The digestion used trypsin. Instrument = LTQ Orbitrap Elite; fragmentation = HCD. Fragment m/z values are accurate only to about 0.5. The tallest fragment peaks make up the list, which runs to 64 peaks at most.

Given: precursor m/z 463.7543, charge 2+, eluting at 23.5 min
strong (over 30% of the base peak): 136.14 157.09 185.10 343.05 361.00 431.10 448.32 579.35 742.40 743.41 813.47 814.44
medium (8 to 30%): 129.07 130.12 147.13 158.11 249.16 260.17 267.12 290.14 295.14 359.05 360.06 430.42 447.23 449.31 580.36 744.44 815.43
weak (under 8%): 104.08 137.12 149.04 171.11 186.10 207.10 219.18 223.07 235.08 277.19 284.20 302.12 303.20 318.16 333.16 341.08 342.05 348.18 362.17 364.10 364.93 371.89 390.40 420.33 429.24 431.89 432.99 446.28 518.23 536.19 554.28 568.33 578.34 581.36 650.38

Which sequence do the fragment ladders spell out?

Precursor at m/z 463.7543 and 2+, hence neutral mass 925.494 Da.

y series read C-terminus first; origin at water plus a proton (19.018):
y1 147.13: +128.11 = K/Q
y2 260.17: +113.04 = L/I
y4 448.32: +188.15 = a gap that may be G + M, or S + T (this step gives no order)
y5 579.35: +131.03 = M
y6 742.40: +163.05 = Y
y7 813.47: +71.07 = A
Mass difference, last y ion to MH+: 113.03 = L/I

The b ladder begins at 1.007 (a proton) and is read from the N-terminus:
b2 185.10: +184.09 = a gap that may be A + L/I, or P + S (this step gives no order)
b3 348.18: +163.08 = Y

Reading, N- to C-terminus: LAYM<188.15>L(K/Q) (unresolved stretches are given as masses). L stands for leucine or isoleucine, which have the same mass.

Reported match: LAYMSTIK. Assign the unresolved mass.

- ST: calculated 188.080, observed 188.15
The whole peptide comes to 925.494 Da, against 925.494 measured.

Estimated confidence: very high, 99%
Fragment annotation: 742.40 (y6), 157.09 (a2), 813.47 (y7), 136.14 (imm. Y), 743.41 (y6 M+1), 185.10 (b2), 579.35 (y5), 448.32 (y4), 814.44 (y7 M+1), 147.13 (y1), 260.17 (y2), 580.36 (y5 M+1), 129.07 (y1-H2O), 449.31 (y4 M+1), 290.14 (y5++), 348.18 (b3), 104.08 (imm. M)